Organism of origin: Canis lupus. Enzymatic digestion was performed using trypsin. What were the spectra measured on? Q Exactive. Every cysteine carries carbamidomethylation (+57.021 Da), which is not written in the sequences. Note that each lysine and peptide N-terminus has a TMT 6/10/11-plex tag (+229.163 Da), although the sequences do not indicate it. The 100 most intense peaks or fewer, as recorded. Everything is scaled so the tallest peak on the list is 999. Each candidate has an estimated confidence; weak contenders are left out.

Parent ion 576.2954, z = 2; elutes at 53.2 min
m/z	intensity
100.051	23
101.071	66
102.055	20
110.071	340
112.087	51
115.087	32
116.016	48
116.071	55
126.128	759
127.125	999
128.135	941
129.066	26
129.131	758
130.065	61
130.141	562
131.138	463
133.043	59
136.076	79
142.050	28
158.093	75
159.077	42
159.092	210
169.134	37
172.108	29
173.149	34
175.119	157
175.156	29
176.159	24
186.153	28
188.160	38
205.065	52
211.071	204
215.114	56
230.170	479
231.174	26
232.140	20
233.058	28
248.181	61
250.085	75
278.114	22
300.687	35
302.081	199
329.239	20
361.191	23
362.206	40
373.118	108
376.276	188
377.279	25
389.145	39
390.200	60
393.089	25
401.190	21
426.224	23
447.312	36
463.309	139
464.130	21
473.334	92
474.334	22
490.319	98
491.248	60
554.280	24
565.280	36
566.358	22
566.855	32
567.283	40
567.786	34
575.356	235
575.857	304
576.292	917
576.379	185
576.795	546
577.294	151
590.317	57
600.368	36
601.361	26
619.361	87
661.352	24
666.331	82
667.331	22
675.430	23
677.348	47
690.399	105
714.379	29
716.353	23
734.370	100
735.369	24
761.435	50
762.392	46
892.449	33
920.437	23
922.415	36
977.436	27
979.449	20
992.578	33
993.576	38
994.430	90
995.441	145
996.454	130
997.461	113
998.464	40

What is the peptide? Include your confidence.
  CTVSGWGR: very strong, 99%

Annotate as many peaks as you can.
  175.119 y1
  232.140 y2
  762.392 y7
  390.200 b1
  491.248 b2
  590.317 b3
  677.348 b4
  734.370 b5
  158.093 y1-NH3
  215.114 y2-NH3
  401.190 y3-NH3
  716.353 b5-H2O
  362.206 a1
  576.292 parent^2
  112.087 immonium R-NH3
  133.043 immonium C(cam)
  159.092 immonium W
  230.170 intact tag
  126.128 reporter ion
  127.125 reporter ion
  128.135 reporter ion
  129.131 reporter ion
  130.141 reporter ion
  131.138 reporter ion
  231.174 intact tag M+1
  576.795 parent^2 M+1
  577.294 parent^2 M+2
  735.369 b5 M+1

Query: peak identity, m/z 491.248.
It is b2 at m/z 491.248: the first 2 residues (CT), charge 1+.

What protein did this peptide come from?
Complement factor I (CFI, A0A8I3Q318), residues 483 to 490.